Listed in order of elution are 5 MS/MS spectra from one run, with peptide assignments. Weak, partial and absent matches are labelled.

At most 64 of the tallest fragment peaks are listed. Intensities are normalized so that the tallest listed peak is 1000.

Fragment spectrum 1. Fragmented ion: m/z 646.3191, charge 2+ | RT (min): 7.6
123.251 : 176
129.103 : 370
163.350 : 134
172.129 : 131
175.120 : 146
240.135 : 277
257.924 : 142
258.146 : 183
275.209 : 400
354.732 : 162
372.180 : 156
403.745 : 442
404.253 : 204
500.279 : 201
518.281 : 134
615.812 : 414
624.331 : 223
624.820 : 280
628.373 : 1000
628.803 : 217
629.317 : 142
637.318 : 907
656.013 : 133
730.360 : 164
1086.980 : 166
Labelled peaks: no assignments
Candidate: unassigned

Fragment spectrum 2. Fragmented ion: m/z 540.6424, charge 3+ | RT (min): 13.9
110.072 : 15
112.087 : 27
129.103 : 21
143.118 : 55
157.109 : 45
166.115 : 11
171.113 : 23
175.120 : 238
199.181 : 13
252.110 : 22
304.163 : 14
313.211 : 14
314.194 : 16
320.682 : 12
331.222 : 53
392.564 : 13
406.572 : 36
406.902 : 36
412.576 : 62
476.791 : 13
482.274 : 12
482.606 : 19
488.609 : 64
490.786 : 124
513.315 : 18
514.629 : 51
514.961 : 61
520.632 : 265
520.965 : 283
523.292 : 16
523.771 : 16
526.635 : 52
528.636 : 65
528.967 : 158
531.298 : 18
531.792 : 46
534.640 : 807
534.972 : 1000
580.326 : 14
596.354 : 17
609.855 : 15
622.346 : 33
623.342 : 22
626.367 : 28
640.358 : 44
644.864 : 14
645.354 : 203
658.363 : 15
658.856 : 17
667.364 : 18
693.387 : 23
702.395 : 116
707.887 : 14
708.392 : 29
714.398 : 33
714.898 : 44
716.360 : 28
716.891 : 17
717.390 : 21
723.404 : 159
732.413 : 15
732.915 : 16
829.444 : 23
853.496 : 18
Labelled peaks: no assignments
Candidate: no confident match

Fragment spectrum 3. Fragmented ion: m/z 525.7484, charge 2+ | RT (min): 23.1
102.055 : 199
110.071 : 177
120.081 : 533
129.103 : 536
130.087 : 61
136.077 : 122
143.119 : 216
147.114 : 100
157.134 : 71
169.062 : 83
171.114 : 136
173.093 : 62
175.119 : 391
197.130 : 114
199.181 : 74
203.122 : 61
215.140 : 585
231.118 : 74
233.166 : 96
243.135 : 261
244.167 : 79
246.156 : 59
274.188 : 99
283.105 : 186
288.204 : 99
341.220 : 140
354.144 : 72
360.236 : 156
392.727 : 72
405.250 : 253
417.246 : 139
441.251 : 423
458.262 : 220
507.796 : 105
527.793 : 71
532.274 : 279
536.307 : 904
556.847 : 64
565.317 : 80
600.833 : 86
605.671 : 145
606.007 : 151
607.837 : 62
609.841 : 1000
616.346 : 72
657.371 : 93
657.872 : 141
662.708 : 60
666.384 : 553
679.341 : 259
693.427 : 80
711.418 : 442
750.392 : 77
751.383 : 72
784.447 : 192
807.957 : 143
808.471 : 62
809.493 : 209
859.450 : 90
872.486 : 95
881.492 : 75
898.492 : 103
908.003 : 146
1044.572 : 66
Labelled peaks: 120.081: immonium F, 175.119: y1, 532.274: y4, 679.341: y5, 102.055: a1, 283.105: b3-18, 417.246: y3, 288.204: y2, 169.062: b2-18, 354.144: b4-18
Candidate: EGNAFDELR (confidence 0.95)
PTMs: none
Intensity explained: 19%
From protein: SAM-dependent methyltransferase (SAMN02745219_01216, A0A1M6EJD5)

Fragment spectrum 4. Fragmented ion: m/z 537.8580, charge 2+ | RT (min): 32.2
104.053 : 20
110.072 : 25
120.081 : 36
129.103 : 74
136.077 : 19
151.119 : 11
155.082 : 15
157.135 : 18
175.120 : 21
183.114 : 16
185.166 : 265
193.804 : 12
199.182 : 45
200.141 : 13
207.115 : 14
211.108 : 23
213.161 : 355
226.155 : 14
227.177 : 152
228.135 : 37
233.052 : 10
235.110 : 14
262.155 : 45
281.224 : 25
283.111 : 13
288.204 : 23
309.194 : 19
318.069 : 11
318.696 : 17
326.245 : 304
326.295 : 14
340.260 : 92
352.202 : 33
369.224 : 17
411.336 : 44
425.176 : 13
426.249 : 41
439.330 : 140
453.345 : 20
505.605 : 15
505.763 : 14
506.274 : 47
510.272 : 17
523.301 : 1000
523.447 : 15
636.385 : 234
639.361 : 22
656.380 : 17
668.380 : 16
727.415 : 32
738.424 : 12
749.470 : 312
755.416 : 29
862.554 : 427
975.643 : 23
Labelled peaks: no assignments
Candidate: not identified

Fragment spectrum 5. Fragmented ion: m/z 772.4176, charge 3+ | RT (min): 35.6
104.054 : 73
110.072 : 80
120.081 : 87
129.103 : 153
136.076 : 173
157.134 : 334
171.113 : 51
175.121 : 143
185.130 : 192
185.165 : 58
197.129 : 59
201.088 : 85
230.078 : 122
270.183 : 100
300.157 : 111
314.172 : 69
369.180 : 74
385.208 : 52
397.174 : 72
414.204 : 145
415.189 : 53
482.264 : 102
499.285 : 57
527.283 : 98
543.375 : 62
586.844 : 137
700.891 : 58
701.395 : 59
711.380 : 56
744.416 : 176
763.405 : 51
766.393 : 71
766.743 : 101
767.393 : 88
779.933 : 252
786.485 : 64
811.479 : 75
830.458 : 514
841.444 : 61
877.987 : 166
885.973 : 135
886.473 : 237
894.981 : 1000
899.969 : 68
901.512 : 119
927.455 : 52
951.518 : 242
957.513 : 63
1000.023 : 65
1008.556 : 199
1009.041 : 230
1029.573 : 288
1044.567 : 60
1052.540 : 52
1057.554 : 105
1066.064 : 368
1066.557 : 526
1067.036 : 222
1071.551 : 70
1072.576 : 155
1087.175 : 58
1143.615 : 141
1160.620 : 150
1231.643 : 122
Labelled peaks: no assignments
Candidate: no peptide assigned

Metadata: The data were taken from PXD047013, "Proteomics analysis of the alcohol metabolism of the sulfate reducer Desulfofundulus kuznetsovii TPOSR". The sample was taken from Desulfofundulus sp. TPOSR. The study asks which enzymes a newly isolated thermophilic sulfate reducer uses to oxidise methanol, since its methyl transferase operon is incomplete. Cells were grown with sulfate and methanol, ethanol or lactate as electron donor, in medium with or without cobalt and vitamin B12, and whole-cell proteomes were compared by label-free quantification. Digest: trypsin. The spectra come from Orbitrap Exploris 480, and fragmentation was by HCD.